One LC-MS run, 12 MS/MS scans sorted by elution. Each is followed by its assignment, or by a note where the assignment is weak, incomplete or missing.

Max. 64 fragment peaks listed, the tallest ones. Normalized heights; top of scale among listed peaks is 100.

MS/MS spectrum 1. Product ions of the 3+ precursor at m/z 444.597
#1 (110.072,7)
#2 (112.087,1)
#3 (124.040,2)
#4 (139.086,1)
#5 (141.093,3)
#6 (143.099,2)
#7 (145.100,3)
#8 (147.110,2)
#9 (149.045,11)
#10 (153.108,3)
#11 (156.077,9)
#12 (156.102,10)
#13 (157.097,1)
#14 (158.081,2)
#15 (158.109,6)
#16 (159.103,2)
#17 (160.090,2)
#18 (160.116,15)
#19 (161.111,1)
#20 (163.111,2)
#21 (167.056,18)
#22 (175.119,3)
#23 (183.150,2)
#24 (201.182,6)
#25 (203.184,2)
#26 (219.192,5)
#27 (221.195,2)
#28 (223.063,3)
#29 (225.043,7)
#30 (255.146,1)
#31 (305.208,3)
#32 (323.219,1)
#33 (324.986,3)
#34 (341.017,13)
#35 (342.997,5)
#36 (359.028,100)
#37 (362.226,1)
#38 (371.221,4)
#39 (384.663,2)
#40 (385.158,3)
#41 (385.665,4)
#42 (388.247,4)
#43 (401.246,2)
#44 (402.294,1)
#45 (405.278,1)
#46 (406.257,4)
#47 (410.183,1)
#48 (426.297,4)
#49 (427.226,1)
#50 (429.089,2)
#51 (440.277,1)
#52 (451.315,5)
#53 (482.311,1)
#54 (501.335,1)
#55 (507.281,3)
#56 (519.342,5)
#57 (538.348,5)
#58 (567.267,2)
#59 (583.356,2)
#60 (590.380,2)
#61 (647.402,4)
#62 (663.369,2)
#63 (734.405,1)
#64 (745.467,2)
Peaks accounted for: 451.315 is y1; 538.348 is y2; 406.257 is b1; 519.342 is b2; 590.380 is b3; 647.402 is b4; 501.335 is b2-H2O; 305.208 is tag ion
Putative IDs: {"(itraq8)-TLAGM(ox)SK(itraq8)": "fairly confident, 90%"}
Mods: an iTRAQ 8-plex tag on the N-terminus, oxidation on M5 and an iTRAQ 8-plex tag on K7 | Formula: C43[13C]14H102N14[15N]2O17S | Cleavages seen: 6 of 6

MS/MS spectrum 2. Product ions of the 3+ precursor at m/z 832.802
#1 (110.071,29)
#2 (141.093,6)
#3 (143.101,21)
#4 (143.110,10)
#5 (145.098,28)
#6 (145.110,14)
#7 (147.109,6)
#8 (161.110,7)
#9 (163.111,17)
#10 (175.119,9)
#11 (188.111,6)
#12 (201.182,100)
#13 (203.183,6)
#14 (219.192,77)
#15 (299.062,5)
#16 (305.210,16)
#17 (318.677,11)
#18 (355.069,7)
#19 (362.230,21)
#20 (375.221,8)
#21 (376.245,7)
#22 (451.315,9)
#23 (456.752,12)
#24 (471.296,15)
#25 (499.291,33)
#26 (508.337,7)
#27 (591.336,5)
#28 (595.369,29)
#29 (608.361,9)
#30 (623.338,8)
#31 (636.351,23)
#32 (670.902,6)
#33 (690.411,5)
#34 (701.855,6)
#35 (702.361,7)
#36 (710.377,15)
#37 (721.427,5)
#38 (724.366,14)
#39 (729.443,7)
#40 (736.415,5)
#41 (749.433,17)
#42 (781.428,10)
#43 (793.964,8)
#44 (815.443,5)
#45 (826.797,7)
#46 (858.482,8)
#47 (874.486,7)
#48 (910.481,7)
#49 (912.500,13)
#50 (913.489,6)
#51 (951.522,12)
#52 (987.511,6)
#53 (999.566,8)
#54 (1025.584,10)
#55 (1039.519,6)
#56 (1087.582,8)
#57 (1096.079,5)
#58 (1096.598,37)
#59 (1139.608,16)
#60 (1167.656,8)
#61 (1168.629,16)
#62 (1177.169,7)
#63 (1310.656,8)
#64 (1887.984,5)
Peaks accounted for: 451.315 is y1; 508.337 is y2; 595.369 is y3; 781.428 is y5; 910.481 is y6; 1039.519 is y7; 736.415 is y8²⁺; 874.486 is y10²⁺; 999.566 is y12²⁺; 362.230 is b1; 499.291 is b2; 636.351 is b3; 318.677 is b3²⁺; 749.433 is b4; 375.221 is b4²⁺; 912.500 is b5; 456.752 is b5²⁺; 1025.584 is b6; 729.443 is b7²⁺; 793.964 is b8²⁺; 858.482 is b9²⁺; 951.522 is b11²⁺; 471.296 is a2; 608.361 is a3; 826.797 is precursor-H2O³⁺; 110.071 is imm H; 305.210 is tag ion
Putative IDs: {"(itraq8)-GHHLYIK(itraq8)EEADSGK(itraq8)": "confident, 99%"}
Mods: an iTRAQ 8-plex tag on the N-terminus, an iTRAQ 8-plex tag on K7 and an iTRAQ 8-plex tag on K14 | Formula: C90[13C]21H178N29[15N]3O32 | Cleavages seen: 12 of 13

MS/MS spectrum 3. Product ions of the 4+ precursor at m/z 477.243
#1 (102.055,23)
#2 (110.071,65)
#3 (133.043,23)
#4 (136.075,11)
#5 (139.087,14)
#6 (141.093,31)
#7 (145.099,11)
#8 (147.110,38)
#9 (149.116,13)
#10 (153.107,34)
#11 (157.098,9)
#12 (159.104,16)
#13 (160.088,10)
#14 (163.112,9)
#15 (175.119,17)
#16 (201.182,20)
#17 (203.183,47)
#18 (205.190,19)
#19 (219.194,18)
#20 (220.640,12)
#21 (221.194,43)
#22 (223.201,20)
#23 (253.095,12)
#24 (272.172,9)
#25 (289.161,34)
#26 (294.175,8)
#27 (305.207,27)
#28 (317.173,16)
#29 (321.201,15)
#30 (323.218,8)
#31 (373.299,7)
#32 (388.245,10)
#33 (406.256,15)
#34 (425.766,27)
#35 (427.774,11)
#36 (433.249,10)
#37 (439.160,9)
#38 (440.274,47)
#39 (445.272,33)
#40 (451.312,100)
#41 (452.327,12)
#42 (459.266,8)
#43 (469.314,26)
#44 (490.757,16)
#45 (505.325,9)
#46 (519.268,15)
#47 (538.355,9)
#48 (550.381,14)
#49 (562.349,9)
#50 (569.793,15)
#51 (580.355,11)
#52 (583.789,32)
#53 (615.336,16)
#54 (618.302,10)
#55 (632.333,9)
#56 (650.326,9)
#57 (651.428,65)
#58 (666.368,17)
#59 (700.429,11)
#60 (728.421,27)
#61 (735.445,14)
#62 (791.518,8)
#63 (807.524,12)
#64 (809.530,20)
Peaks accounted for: 451.312 is y1; 580.355 is y2; 615.336 is b2; 728.421 is b3; 433.249 is b4²⁺; 490.757 is b5²⁺; 519.268 is b6²⁺; 583.789 is b7²⁺; 562.349 is y2-H2O; 440.274 is a1; 700.429 is a3; 102.055 is imm E; 110.071 is imm H; 133.043 is imm C(cam); 136.075 is imm Y
Putative IDs: {"(itraq8)-YFIHDGEC(cam)EK(itraq8)": "confident, 99%"}
Mods: an iTRAQ 8-plex tag on the N-terminus, carbamidomethylation on C8 and an iTRAQ 8-plex tag on K10 | Formula: C71[13C]14H128N20[15N]2O25S | Cleavages seen: 8 of 9

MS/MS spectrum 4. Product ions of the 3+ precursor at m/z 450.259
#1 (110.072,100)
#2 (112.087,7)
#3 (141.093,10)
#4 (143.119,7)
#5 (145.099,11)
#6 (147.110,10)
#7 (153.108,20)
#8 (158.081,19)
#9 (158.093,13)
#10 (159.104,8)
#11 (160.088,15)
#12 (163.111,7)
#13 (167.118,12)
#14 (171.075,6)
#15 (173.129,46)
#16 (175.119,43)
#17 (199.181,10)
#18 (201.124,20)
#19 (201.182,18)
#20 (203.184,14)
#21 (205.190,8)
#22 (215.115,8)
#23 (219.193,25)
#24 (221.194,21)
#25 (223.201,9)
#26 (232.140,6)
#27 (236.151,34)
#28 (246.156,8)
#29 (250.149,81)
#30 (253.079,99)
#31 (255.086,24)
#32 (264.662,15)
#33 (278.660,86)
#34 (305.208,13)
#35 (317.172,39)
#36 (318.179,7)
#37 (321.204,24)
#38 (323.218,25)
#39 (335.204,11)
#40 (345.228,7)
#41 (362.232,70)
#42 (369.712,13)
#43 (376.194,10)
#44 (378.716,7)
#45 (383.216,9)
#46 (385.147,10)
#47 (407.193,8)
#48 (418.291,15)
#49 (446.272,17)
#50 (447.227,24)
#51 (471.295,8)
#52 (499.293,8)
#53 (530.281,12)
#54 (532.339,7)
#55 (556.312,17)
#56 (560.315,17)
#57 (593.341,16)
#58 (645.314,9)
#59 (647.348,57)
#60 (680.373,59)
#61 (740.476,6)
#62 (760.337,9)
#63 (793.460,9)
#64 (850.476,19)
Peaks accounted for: 175.119 is y1; 232.140 is y2; 345.228 is y3; 446.272 is y4; 593.341 is y5; 680.373 is y6; 793.460 is y7; 850.476 is y8; 362.232 is b1; 499.293 is b2; 250.149 is b2²⁺; 556.312 is b3; 278.660 is b3²⁺; 335.204 is b4²⁺; 378.716 is b5²⁺; 158.093 is y1-NH3; 215.115 is y2-NH3; 369.712 is b5-H2O²⁺; 471.295 is a2; 173.129 is int(IS-CO); 201.124 is int(IS); 110.072 is imm H; 112.087 is imm R-NH3
Putative IDs: {"(itraq8)-GHGISFTIGR": "confident, 99%"}
Mods: an iTRAQ 8-plex tag on the N-terminus | Formula: C53[13C]7H97N18[15N]O16 | Cleavages seen: 9 of 9
Another precursor seems to contribute: (itraq8)-SLIISAM(ox)DDFHAR (4+), giving 246.156 is y2; 383.216 is y3; 530.281 is y4; 645.314 is y5; 760.337 is y6

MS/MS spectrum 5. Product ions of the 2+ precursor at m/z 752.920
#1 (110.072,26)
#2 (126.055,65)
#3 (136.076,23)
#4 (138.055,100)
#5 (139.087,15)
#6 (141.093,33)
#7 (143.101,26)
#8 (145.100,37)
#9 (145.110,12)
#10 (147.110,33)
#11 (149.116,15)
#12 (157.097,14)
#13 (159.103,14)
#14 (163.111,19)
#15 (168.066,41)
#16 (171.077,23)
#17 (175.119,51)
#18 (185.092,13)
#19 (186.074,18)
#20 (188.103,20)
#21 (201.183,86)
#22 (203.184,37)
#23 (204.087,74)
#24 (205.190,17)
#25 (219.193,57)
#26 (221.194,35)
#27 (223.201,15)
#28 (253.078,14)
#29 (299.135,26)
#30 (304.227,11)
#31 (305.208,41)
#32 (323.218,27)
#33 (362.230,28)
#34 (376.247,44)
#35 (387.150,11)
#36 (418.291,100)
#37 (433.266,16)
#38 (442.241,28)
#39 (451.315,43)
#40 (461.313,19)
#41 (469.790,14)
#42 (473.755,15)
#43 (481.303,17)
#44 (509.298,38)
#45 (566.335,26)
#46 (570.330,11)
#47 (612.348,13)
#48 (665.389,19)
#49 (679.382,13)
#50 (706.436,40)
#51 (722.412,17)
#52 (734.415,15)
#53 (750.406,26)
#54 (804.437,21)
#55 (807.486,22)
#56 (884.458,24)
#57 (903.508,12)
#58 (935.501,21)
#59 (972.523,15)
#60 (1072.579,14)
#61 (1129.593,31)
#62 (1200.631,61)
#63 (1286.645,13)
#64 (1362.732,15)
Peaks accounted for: 175.119 is y1; 935.501 is y7; 1072.579 is y8; 1129.593 is y9; 376.247 is b1; 433.266 is b2; 570.330 is b3; 473.755 is b6²⁺; 110.072 is imm H
Putative IDs: {"(itraq8)-AGHFTQVVWR": "fairly confident, 90%"}
Mods: an iTRAQ 8-plex tag on the N-terminus | Formula: C63[13C]7H105N20[15N]O16 | Cleavages seen: 5 of 9

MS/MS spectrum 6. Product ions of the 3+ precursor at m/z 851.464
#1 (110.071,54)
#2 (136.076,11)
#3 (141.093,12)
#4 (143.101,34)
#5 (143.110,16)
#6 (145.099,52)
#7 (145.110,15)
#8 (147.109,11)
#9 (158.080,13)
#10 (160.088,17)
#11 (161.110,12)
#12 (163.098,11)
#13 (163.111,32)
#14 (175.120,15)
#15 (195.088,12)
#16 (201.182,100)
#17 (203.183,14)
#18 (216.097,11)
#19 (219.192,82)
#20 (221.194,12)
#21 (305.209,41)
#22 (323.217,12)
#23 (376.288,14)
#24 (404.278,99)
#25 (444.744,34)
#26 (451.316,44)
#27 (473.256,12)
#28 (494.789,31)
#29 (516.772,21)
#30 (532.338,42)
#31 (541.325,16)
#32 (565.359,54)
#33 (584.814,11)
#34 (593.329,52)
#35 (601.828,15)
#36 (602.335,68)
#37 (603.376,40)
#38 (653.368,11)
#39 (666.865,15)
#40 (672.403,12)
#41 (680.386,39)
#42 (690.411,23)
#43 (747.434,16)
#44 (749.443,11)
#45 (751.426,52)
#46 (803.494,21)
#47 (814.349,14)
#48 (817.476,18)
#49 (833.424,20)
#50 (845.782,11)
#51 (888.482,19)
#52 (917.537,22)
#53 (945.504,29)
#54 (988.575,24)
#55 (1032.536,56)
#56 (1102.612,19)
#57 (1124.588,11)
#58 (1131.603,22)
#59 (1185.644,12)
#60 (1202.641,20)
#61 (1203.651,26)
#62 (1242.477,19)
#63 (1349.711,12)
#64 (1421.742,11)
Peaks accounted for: 451.316 is y1; 565.359 is y2; 680.386 is y3; 751.426 is y4; 888.482 is y5; 444.744 is y5²⁺; 945.504 is y6; 473.256 is y6²⁺; 1032.536 is y7; 516.772 is y7²⁺; 1131.603 is y8; 1202.641 is y9; 601.828 is y9²⁺; 1349.711 is y10; 404.278 is b1; 532.338 is b2; 603.376 is b3; 690.411 is b4; 803.494 is b5; 917.537 is b6; 988.575 is b7; 1102.612 is b8; 1203.651 is b9; 672.403 is b4-H2O; 1185.644 is b9-H2O; 376.288 is a1; 845.782 is precursor-NH3³⁺; 195.088 is int(GH); 216.097 is int(NT); 110.071 is imm H
Putative IDs: {"(itraq8)-VQASLNANTFAVSGHADNK(itraq8)": "confident, 99%"}
Mods: an iTRAQ 8-plex tag on the N-terminus and an iTRAQ 8-plex tag on K19 | Formula: C96[13C]14H178N32[15N]2O35 | Cleavages seen: 18 of 18

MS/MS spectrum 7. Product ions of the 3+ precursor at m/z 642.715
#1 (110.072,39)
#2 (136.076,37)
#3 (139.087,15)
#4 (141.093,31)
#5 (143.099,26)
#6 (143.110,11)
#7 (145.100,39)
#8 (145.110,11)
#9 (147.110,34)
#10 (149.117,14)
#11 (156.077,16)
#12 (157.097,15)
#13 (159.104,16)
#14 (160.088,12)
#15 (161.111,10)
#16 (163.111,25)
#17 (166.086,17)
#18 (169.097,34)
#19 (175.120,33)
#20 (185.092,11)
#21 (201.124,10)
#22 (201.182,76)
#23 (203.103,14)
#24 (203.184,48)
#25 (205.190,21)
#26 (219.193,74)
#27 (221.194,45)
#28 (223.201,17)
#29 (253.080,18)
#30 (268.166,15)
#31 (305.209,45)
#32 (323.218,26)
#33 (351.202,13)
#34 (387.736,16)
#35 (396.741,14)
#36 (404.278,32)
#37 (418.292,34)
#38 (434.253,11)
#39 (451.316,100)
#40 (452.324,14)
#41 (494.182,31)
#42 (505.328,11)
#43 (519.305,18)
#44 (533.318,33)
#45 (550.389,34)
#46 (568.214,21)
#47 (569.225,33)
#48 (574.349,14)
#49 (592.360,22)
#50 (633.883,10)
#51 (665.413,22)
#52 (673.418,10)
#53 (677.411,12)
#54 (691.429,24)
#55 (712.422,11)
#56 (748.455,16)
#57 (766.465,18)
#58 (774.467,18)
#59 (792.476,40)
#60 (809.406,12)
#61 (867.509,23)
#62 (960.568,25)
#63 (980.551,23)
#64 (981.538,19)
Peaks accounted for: 451.316 is y1; 550.389 is y2; 665.413 is y3; 766.465 is y4; 867.509 is y5; 434.253 is y5²⁺; 519.305 is y7²⁺; 505.328 is b2; 592.360 is b3; 691.429 is b4; 792.476 is b5; 960.568 is b7; 748.455 is y4-H2O; 574.349 is b3-H2O; 673.418 is b4-H2O; 774.467 is b5-H2O; 268.166 is int(PAV)
Putative IDs: {"(itraq8)-SLSVTPAVTTDVK(itraq8)": "confident, 99%"}
Mods: an iTRAQ 8-plex tag on the N-terminus and an iTRAQ 8-plex tag on K13 | Formula: C71[13C]14H148N20[15N]2O27 | Cleavages seen: 11 of 12

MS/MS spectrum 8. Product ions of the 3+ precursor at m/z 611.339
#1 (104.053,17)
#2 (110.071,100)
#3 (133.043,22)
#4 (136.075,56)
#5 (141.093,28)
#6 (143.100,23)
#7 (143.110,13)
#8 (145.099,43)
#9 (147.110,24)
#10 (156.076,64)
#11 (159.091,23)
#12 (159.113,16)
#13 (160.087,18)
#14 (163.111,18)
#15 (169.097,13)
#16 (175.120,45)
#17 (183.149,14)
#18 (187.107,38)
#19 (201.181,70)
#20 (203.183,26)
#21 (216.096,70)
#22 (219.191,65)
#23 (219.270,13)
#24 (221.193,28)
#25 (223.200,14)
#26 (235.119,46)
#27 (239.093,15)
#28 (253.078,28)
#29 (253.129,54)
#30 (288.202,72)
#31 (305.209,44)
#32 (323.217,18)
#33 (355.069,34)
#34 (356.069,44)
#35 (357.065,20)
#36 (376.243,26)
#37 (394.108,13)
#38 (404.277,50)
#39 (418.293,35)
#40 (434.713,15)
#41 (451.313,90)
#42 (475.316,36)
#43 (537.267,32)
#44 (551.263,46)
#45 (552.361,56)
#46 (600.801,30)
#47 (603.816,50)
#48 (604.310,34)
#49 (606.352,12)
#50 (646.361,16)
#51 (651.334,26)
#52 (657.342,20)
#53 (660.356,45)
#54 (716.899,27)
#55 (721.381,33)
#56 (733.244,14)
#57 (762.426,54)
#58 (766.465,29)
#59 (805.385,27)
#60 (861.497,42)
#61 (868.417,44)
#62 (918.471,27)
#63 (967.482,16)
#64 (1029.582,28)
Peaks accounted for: 451.313 is y1; 552.361 is y2; 766.465 is y4; 376.243 is b1; 475.316 is b2; 606.352 is b3; 721.381 is b4; 868.417 is b5; 967.482 is b6; 104.053 is imm M; 305.209 is tag ion
Putative IDs: {"(itraq8)-AVMDM(ox)VVDVTK(itraq8)": "confident, 99%"}
Mods: an iTRAQ 8-plex tag on the N-terminus, oxidation on M5 and an iTRAQ 8-plex tag on K11 | Formula: C65[13C]14H138N18[15N]2O24S2 | Cleavages seen: 9 of 10

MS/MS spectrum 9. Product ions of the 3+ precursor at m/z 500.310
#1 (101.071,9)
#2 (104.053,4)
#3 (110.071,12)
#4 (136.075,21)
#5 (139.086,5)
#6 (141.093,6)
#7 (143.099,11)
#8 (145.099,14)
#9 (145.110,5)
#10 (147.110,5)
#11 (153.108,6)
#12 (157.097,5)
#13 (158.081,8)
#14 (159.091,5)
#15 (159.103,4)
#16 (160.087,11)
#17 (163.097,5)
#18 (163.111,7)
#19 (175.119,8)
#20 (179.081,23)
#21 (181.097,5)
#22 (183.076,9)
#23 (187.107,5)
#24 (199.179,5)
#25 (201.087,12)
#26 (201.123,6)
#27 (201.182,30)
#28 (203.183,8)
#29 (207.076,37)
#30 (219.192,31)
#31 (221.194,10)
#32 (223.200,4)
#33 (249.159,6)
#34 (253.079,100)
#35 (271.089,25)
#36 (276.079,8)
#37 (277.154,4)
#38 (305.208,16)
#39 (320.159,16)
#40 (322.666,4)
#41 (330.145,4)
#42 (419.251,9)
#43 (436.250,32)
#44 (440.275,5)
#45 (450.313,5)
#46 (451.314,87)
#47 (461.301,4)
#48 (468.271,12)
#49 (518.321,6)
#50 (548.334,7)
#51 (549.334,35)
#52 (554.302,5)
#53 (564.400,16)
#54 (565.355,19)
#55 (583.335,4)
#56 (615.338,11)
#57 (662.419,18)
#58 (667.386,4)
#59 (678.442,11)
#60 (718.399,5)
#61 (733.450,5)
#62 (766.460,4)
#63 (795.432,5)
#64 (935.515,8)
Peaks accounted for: 451.314 is y1; 564.400 is y2; 766.460 is y4; 419.251 is y5²⁺; 436.250 is b1; 549.334 is b2; 662.419 is b3; 733.450 is b4; 935.515 is b6; 104.053 is imm M
Putative IDs: {"(itraq8)-MILASDIK(itraq8)": "tentative, 50%", "(itraq8)-MLLASDIK(itraq8)": "tentative, 50%"}
The sequence fits with Ile and with Leu.

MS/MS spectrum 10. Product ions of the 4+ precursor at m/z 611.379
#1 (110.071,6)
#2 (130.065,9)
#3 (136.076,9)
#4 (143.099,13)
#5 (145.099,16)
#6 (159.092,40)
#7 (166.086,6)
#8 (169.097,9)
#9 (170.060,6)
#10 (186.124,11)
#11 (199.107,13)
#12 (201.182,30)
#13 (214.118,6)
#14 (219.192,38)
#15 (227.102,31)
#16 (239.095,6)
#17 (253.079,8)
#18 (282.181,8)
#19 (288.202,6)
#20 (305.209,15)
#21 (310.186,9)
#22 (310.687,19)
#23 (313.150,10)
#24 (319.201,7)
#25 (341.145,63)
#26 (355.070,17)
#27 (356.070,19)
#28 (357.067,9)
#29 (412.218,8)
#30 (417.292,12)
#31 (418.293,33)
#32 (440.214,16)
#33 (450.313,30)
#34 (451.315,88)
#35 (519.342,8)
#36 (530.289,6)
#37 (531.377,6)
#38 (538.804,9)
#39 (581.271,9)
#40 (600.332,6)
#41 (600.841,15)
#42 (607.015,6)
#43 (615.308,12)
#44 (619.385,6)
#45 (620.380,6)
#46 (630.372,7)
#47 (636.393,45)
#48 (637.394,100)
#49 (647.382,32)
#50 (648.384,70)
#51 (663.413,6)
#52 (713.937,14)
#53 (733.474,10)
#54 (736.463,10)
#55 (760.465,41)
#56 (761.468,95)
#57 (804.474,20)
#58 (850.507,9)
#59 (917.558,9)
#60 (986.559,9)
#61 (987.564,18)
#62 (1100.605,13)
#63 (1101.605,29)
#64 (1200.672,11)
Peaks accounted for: 451.315 is y1; 663.413 is y6²⁺; 713.937 is y7²⁺; 418.293 is b1; 531.377 is b2; 804.474 is b5; 917.558 is b6; 619.385 is y5-NH3²⁺; 305.209 is tag ion
Putative IDs: {"(itraq8)-ILSADLVTAEELK(itraq8)K(itraq8)": "fairly confident, 90%"}
Mods: an iTRAQ 8-plex tag on the N-terminus, an iTRAQ 8-plex tag on K13 and an iTRAQ 8-plex tag on K14 | Formula: C89[13C]21H192N25[15N]3O32 | Cleavages seen: 7 of 13

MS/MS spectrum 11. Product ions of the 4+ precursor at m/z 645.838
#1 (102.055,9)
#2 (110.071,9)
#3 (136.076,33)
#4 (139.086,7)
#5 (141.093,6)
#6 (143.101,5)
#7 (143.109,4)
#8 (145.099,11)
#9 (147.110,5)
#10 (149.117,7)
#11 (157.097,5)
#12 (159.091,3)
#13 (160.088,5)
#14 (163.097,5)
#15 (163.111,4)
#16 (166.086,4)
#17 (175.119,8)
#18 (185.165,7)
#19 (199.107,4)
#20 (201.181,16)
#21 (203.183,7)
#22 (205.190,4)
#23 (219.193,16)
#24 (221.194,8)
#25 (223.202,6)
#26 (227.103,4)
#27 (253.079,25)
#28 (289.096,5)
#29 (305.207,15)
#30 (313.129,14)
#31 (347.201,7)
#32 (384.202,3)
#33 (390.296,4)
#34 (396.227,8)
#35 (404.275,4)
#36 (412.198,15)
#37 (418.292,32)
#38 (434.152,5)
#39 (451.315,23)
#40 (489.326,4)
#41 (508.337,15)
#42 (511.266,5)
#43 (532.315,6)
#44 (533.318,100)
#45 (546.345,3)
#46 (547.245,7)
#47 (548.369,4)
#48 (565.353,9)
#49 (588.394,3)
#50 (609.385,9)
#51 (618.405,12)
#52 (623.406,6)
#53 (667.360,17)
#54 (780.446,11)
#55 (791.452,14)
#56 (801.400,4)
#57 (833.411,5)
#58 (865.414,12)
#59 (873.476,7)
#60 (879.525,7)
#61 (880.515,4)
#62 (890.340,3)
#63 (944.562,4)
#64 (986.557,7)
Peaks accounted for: 451.315 is y1; 508.337 is y2; 609.385 is y3; 865.414 is b11²⁺; 102.055 is imm E; 136.076 is imm Y
Putative IDs: {"(itraq8)-TLEEYM(ox)DRIEELETGK(itraq8)": "fairly confident, 90%"}
Mods: an iTRAQ 8-plex tag on the N-terminus, oxidation on M6 and an iTRAQ 8-plex tag on K16 | Formula: C97[13C]14H182N26[15N]2O39S | Cleavages seen: 4 of 15

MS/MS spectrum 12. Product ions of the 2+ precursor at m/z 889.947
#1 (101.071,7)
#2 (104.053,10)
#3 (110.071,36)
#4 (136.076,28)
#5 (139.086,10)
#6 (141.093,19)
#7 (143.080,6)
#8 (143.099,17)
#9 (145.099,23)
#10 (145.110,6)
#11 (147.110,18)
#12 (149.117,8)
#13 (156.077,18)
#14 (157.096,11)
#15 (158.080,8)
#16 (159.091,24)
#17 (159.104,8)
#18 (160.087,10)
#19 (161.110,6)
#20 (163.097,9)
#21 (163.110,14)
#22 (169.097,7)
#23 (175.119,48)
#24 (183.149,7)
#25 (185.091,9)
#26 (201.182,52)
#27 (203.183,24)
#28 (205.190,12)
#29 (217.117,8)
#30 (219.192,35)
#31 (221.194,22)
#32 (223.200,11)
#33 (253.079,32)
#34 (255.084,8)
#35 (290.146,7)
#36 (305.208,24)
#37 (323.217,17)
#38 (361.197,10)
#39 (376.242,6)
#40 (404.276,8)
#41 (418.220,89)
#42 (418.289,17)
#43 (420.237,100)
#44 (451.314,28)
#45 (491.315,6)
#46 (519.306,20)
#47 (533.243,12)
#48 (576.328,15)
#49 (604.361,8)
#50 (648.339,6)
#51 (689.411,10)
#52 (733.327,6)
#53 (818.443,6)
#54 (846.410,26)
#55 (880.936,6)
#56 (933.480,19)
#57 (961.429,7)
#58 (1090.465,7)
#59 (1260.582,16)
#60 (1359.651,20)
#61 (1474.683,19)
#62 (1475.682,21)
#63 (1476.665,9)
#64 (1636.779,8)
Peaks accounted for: 175.119 is y1; 361.197 is y2; 418.220 is y3; 533.243 is y4; 733.327 is y6; 846.410 is y7; 961.429 is y8; 1090.465 is y9; 1260.582 is y11; 1359.651 is y12; 420.237 is b1; 519.306 is b2; 576.328 is b3; 689.411 is b4; 818.443 is b5; 933.480 is b6; 491.315 is a2; 880.936 is precursor-H2O²⁺; 159.091 is imm W
Putative IDs: {"(itraq8)-DVGLEDLAEDGWR": "confident, 99%"}
Mods: an iTRAQ 8-plex tag on the N-terminus | Formula: C70[13C]7H119N20[15N]O27 | Cleavages seen: 11 of 12

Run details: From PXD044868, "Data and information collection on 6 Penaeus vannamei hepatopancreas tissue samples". Taxon: Penaeus vannamei. Sample details: material: hepatopancreas; treatment: white spot syndrome virus infection; time: 12 h post infection. Protease: trypsin. The spectra were recorded on Q Exactive HF.